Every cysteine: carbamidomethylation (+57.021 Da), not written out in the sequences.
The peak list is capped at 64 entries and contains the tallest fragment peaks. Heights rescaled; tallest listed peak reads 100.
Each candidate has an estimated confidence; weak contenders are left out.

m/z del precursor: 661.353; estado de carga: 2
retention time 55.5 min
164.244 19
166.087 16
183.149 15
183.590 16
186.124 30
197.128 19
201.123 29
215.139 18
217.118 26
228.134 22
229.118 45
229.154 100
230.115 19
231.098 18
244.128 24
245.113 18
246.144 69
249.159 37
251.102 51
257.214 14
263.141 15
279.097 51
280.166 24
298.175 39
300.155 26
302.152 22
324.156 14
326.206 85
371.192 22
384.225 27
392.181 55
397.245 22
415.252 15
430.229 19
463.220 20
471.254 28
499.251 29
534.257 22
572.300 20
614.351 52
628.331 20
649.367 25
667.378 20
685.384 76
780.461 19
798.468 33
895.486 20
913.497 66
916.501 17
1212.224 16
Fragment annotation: y2 = 246.144 | b2 = 215.139 | b4 = 415.252 | b6 = 614.351 | b7 = 685.384 | b8 = 798.468 | b9 = 913.497 | y2-H2O = 228.134 | y2-NH3 = 229.118 | y3-NH3 = 392.181 | b2-H2O = 197.128 | b3-H2O = 298.175 | b4-H2O = 397.245 | b7-H2O = 667.378 | b8-H2O = 780.461 | b9-H2O = 895.486 | int. AID = 300.155 | int. AAID = 371.192 | int. QAAI = 384.225 | int. TTVQ = 430.229 | int. AIDY = 463.220
Leading candidate: ITTVQAAIDYIN
Conf.: 99%
Could also be: -
Modifications: none
Molecular formula: C59H96N14O20
Monoisotopic mass: 1320.6925 Da
Intensity explained: 46%
Cleavages seen: 7 of 11
Order not fixed by the main ion series: I1-T2, T3-V4, Q5-A6, I11-N12

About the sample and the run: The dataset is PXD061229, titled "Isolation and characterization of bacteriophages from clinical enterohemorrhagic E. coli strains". Recorded for this sample: organism: Escherichia phage; strain: phi346; material: CsCl-purified phage particles; shiga toxin gene: stx2a present. Enzyme used for proteolysis: trypsin. The spectra come from Orbitrap Fusion Lumos, and fragmentation was by HCD.